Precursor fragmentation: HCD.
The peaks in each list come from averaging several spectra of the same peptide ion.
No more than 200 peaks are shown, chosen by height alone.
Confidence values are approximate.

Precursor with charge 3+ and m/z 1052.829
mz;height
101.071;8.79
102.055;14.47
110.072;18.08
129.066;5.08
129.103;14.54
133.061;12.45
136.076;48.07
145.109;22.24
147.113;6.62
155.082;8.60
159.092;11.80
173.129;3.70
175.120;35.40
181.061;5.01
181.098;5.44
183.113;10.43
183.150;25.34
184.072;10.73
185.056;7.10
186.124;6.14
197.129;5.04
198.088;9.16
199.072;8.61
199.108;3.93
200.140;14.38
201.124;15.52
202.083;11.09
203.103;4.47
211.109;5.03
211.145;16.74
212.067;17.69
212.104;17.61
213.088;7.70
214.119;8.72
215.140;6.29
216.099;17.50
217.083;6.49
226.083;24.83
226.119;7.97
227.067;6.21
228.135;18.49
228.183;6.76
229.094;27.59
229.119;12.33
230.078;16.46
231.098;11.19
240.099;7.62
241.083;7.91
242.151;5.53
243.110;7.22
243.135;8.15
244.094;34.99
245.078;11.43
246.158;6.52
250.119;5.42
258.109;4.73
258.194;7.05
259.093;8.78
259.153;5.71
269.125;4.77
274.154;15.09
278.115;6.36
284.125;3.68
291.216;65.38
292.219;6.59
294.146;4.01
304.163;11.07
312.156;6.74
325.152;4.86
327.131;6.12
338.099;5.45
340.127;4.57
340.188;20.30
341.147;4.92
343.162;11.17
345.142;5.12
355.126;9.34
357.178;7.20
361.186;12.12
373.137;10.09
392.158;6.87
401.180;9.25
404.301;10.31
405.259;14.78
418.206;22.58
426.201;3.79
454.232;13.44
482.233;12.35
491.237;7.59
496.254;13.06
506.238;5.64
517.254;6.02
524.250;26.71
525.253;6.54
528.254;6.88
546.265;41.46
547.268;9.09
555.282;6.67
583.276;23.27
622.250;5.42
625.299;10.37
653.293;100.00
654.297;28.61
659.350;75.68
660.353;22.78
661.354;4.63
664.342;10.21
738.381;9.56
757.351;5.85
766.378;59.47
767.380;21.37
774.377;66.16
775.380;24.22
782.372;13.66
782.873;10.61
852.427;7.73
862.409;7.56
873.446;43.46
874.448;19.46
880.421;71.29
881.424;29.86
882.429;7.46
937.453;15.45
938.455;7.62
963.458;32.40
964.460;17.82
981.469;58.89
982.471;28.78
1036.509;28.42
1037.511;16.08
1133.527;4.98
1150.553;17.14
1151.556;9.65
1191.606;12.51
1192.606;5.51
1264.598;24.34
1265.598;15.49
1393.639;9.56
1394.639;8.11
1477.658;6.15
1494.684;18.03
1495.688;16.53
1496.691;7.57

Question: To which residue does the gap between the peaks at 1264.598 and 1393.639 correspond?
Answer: The step is 129.041; glutamate (E) has residue mass 129.043 and matches it.

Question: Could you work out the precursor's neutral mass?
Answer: 3155.465 Da; that is (m/z − 1.00728) times 3.

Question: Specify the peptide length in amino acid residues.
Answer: Peptide length = 25 residues.

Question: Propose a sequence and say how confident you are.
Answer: (itraq4)-ESYELNTPIENEVTENNYVDIQNER
Est. probability: 99%

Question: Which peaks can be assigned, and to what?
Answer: immonium Q (101.071), immonium E (102.055), immonium Y (136.076), intact tag (145.109), int(VT-CO) (173.129), y1 (175.120), int(TP-H2O) (181.098), int(VT-H2O) (183.113), int(PI-CO) (183.150), int(NT-H2O) (198.088), int(TP) (199.108), int(LN-CO) (200.140), int(VT) (201.124), int(TE-CO) (203.103), int(EV-H2O) (211.109), int(PI) (211.145), int(TE-H2O) (213.088), int(EL-CO) (215.140), int(NT) (216.099), int(EN-H2O) (226.083), int(LN) (228.135), int(NN) (229.094), int(EV) (229.119), int(TE) (231.098), int(IQ) (242.151), int(QN) (243.110), int(EL) (243.135), int(EN) (244.094), a1 (246.158), int(NY-CO) (250.119), b1 (274.154), int(NY) (278.115), y2 (304.163), int(NEV-H2O) (325.152), int(TEN-H2O) (327.131), int(PIE) (340.188), int(NEV) (343.162), int(TEN) (345.142), int(ENE-H2O) (355.126), int(ELN) (357.178), b2 (361.186), int(ENE) (373.137), int(NNY) (392.158), y3-NH3 (401.180), y3 (418.206), int(PIEN) (454.232), a3 (496.254), b3-H2O (506.238), b3 (524.250), b3 13C (525.253), y4-H2O (528.254), y4 (546.265), y4 13C (547.268), int(PIENE) (583.276), a4 (625.299), b4 (653.293), b4 13C (654.297), y5 (659.350), y5 13C (660.353), y5 13C2 (661.354), a5 (738.381), y6-NH3 (757.351), b5 (766.378), b5 13C (767.380), y6 (774.377), y6 13C (775.380), a6 (852.427), b6-H2O (862.409), y7 (873.446), y7 13C (874.448), b6 (880.421), b6 13C (881.424), b6 13C2 (882.429), b7-H2O (963.458), b7-H2O 13C (964.460), b7 (981.469), b7 13C (982.471), y8 (1036.509), y8 13C (1037.511), y9-NH3 (1133.527), y9 (1150.553), y9 13C (1151.556), b9 (1191.606), b9 13C (1192.606), y10 (1264.598), y10 13C (1265.598), y11 (1393.639), y11 13C (1394.639), y12-NH3 (1477.658), y12 (1494.684), y12 13C (1495.688), y12 13C2 (1496.691)

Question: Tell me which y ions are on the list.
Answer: y1, y2, y3, y4, y5, y6, y7, y8, y9, y10, y11 and y12.

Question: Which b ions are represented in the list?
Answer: b1, b2, b3, b4, b5, b6, b7 and b9.

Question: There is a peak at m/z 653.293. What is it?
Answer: The identity of the m/z 653.293 peak is b4: the first 4 residues (ESYE), charge 1+.